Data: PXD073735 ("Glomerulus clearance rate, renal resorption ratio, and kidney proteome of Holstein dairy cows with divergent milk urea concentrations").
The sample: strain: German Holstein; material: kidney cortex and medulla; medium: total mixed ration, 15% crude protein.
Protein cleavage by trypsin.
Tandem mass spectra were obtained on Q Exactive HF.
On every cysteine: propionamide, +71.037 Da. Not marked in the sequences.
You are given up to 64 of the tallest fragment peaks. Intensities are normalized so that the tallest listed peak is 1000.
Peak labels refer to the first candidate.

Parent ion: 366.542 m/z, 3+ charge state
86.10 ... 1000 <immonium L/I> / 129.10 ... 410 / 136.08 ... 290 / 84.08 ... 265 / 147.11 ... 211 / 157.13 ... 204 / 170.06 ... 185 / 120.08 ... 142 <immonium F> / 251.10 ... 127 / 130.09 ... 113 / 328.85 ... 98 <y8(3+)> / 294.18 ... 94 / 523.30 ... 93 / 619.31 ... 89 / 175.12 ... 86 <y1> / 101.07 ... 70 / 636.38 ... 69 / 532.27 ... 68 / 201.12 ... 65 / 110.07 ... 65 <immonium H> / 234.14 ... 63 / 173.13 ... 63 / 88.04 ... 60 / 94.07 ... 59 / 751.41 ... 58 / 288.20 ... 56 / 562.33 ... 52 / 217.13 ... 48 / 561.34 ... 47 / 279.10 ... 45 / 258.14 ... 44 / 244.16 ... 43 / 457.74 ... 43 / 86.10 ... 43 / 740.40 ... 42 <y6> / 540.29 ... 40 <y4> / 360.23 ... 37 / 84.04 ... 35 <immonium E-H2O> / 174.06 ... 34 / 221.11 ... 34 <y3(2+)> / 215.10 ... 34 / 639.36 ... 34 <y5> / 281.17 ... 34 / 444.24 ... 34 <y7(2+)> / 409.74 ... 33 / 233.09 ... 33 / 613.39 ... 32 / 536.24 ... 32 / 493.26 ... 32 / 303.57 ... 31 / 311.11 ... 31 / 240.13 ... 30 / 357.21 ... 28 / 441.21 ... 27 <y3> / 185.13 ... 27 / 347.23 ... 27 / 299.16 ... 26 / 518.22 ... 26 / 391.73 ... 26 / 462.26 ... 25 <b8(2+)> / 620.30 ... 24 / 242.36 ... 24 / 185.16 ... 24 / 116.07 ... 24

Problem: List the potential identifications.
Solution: LPFTVVHER, probability 98%